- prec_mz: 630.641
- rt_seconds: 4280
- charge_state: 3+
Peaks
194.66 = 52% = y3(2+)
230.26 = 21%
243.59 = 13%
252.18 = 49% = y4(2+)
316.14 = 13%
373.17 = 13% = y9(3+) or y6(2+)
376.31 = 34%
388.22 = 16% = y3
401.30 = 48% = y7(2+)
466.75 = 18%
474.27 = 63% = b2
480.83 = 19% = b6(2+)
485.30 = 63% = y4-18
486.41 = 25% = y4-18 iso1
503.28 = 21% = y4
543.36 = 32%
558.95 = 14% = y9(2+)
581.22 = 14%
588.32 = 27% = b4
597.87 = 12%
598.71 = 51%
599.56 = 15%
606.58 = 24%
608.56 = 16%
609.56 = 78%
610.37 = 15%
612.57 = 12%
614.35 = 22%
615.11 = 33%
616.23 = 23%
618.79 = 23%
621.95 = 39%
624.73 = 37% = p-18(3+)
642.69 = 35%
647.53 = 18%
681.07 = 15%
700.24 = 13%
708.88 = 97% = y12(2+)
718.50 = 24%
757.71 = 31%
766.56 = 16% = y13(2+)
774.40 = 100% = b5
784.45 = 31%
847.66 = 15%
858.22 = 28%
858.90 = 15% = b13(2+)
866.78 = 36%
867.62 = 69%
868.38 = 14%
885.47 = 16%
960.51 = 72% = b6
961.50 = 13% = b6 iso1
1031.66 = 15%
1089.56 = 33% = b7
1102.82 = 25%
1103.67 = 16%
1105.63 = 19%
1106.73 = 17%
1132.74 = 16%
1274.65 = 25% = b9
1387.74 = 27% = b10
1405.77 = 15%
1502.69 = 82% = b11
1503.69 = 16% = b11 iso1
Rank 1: [TMT6plex]-EDGGWWEGQIN[Deamidated]GRR
Estimated confidence: 99%
PTMs: a TMT 6/10/11-plex tag on the N-terminus and deamidation on N11
Formula: C79[13C]4H121N24[15N]O26
Calculated monoisotopic mass: 1888.9019 Da
Backbone bonds with an ion: 10 of 13
Protein: SH3 domain-containing kinase-binding protein 1 (SH3KBP1, Q96B97)
Taxon: Homo sapiens
Precursor neutral mass: 1888.901 Da
Order not shown by the fragments: G8-Q9, G12-R13

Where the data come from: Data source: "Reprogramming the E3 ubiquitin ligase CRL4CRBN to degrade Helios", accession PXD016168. Source organism: Homo sapiens. The sample: run type: fraction series; strain: Jurkat; material: cells; health: T-cell acute lymphoblastic leukemia cell line; time: 4 hours; tmt channels: vehicle (DMSO) x3, ALV1 1 µM, ALV2 1 µM; fraction: 22. Proteolytic enzyme: trypsin. MS instrument: Orbitrap Fusion Lumos | fragmentation: CID. Fragment masses are of low resolution, good to about 0.5 m/z.